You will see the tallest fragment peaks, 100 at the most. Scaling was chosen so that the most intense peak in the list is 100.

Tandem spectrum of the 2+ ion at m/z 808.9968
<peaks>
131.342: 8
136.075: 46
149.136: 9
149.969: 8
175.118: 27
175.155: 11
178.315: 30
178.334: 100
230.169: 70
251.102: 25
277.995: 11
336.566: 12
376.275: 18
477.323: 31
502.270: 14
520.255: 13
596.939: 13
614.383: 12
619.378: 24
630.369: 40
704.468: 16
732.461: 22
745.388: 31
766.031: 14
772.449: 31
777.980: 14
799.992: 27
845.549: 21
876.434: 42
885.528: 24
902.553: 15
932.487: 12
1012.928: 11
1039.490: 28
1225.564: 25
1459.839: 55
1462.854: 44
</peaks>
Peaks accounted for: 230.169 [intact tag], 630.369 [y9 2+], 772.449 [y5], 477.323 [y2], 799.992 [prec-H2O 2+], 619.378 [b3], 885.528 [y6], 732.461 [b4], 845.549 [b5], 376.275 [y1], 704.468 [a4], 902.553 [b6], 614.383 [y3]
Matches:
1) K[TMT6plex]FNILGTHTK[TMT6plex] (confidence 75%)
2) [TMT6plex]-KFNILGTHTK[TMT6plex] (confidence 20%)
From protein: Signal transducer and activator of transcription 1-alpha/beta (STAT1, P42224)

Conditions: The sample originates from Homo sapiens. Recorded for this sample: material: cultured cells. Proteins were digested with trypsin. The measurements used Orbitrap Fusion Lumos as the mass spectrometer and HCD for fragmentation.